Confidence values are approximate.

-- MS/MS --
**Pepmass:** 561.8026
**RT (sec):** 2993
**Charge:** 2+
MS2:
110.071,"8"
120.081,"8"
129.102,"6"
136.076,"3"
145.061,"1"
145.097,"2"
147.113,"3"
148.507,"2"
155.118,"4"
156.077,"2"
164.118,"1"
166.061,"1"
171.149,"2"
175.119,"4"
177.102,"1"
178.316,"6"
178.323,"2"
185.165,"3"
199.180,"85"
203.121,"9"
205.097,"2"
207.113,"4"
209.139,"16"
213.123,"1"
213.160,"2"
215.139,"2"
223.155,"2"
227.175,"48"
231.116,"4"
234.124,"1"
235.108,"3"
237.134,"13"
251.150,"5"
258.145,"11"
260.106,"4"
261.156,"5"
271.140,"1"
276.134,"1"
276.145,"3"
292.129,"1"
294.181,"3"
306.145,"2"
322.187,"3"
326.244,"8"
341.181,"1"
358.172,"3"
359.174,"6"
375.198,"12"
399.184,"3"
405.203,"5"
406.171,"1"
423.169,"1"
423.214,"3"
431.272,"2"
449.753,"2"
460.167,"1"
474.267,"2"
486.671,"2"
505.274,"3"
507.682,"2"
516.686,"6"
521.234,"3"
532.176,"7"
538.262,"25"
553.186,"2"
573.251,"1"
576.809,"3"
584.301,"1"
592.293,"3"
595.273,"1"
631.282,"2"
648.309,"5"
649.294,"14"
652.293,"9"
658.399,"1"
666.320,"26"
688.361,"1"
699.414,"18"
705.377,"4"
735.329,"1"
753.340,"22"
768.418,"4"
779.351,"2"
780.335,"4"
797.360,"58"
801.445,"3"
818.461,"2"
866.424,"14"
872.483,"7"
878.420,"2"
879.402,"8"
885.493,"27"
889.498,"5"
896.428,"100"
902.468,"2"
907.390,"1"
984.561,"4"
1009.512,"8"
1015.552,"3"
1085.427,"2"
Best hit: LIVMQYNGGK [confident]
Mods: none; Error: +0.3 ppm; Intensity explained: 60%
Assigned peaks:
y1-H2O	129.102
imm Y	136.076
y1	147.113
IV-CO internal	185.165
a2	199.180
VM-CO internal	203.121
IV internal	213.160
b2	227.175
VM internal	231.116
MQ internal	260.106
y3	261.156
QY internal	292.129
b3	326.244
y4-NH3	358.172
VMQ internal	359.174
y4	375.198
y7++	399.184
QYN internal	406.171
MQY internal	423.169
y5-NH3	521.234
y5	538.262
y6-NH3	649.294
y6	666.320
y7-NH3	780.335
y7	797.360
y8-NH3	879.402
y8	896.428
y9	1009.512
Looks chimeric with: SGLITGGEDFK [z=2] - b2 145.061, b3 258.145, y2 294.181, y5 595.273, y6 652.293, y7 753.340, y8 866.424

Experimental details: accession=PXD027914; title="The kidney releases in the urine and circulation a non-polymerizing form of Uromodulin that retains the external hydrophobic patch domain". Conditions of this sample: organism: Homo sapiens; method: Orbitrap Fusion Lumos, trypsin digest, EThcD. Cleavage enzyme: trypsin. Fragmentation | HCD.